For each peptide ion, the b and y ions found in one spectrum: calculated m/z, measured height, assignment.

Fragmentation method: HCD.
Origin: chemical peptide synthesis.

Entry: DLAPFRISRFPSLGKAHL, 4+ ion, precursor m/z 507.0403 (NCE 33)
132.102 6 y1
229.118 31 b2
263.161 1 y5++
269.161 12 y2
300.155 3 b3
319.703 1 y6++
340.198 3 y3
411.745 1 y8++
463.254 1 b12+++
468.293 1 y4
485.279 1 y9++
494.628 1 y13+++
500.949 1 b13+++
525.314 3 y5
528.801 1 b9++
543.651 2 y14+++
562.654 14 b15+++
563.330 1 y10++
576.002 64 y15+++
586.333 1 b16+++
599.681 100 y16+++
602.335 1 b10++
606.846 1 y11++
632.020 2 b17+++
637.376 3 y17+++
663.388 1 y12++
725.430 1 y7
822.483 1 y8

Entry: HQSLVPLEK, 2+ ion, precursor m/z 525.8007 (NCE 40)
147.113 37 y1
233.624 1 b4++
266.125 51 b2
276.155 34 y2
331.685 5 b6++
353.157 13 b3
389.239 12 y3
466.241 30 b4
486.292 100 y4
565.309 73 b5
585.361 6 y5
662.362 2 b6
698.445 1 y6
775.446 5 b7
785.477 8 y7
913.535 3 y8

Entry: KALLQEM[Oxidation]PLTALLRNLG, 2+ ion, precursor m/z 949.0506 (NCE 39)
189.123 3 y2
200.139 19 b2
313.223 37 b3
426.307 22 b4
459.267 13 y4
554.366 7 b5
572.352 13 y5
683.409 8 b6
685.436 12 y6
756.473 20 y7
830.444 4 b7
857.520 21 y8
911.535 2 b16++
970.604 7 y9
1067.657 100 y10
1214.693 5 y11
1343.735 2 y12

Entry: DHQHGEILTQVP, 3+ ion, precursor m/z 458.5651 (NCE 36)
116.071 100 y1
215.139 9 y2
253.093 15 b2
352.641 35 b6++
381.152 6 b3
409.183 32 b7++
465.725 6 b8++
516.249 2 b9++
518.211 8 b4
575.232 4 b5
704.275 37 b6
817.359 30 b7
930.443 7 b8
1031.490 2 b9

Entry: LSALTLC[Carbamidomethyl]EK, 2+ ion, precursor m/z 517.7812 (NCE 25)
147.113 15 y1
201.123 63 b2
272.160 24 b3
276.155 9 y2
382.205 5 y6++
385.245 10 b4
417.723 11 y7++
436.186 9 y3
461.239 6 y8++
549.270 22 y4
650.318 76 y5
763.402 46 y6
834.439 100 y7
921.471 64 y8

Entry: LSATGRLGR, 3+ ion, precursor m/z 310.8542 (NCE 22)
175.119 1 y1
201.123 3 b2
330.201 4 y6++
365.720 34 y7++
409.236 100 y8++

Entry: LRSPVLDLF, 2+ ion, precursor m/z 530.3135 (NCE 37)
166.086 20 y1
227.642 1 b4++
270.192 3 b2
277.176 1 b5++
279.170 5 y2
333.719 1 b6++
357.224 3 b3
391.232 1 b7++
454.277 1 b4
553.346 19 b5
666.430 9 b6
781.457 100 b7
894.541 7 b8

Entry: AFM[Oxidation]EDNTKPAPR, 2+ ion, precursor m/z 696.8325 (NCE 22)
272.172 10 y2
440.262 100 y4
495.191 15 b4
568.357 13 y5
587.780 43 y10++
610.218 24 b5
661.314 16 y11++
783.447 26 y7
825.308 13 b7
953.403 29 b8
1027.517 15 y9

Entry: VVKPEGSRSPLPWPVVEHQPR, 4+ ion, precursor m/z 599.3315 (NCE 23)
175.119 2 y1
199.144 10 b2
269.148 6 y4++
272.172 4 y2
327.239 2 b3
333.670 2 y5++
383.204 8 y6++
383.205 8 y9+++
384.224 1 b11+++
400.230 5 y3
415.556 1 y10+++
416.575 2 b12+++
427.248 2 b8++
470.764 2 b9++
478.602 4 b13+++
481.264 33 y8++
510.952 6 b14+++
537.289 12 y4
543.975 4 b15+++
553.334 1 b5
575.833 23 b11++
614.664 4 y16+++
622.830 5 y10++
624.359 7 b12++
657.678 2 y17+++
665.699 4 b18+++
666.332 12 y5
690.029 100 y18+++
708.385 5 b19+++
717.399 39 b13++
727.899 1 y12++
732.727 44 y19+++
765.400 19 y6
765.750 5 y20+++
765.925 1 b14++
771.415 1 y13++
815.459 8 b15++
864.469 5 y7
864.993 2 b16++
929.515 2 b17++
961.521 10 y8
1034.540 1 y18++
1147.601 1 y9

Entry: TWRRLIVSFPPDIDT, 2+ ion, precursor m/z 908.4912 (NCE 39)
120.066 8 y1
444.235 11 b3
506.806 12 b8++
560.256 11 y5
580.340 11 b9++
628.867 17 b10++
657.309 48 y6
734.907 100 b12++
848.962 14 b14++
857.967 13 y14++
1012.605 10 b8

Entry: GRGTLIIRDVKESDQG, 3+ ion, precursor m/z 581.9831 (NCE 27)
204.098 34 y2
214.130 4 b2
319.125 5 y3
406.157 5 y4
434.280 12 b8++
485.283 7 b5
491.793 41 b9++
541.327 63 b10++
573.791 19 y10++
598.367 11 b6
605.375 30 b11++
669.896 33 b12++
713.412 22 b13++
765.910 9 y14++
770.926 100 b14++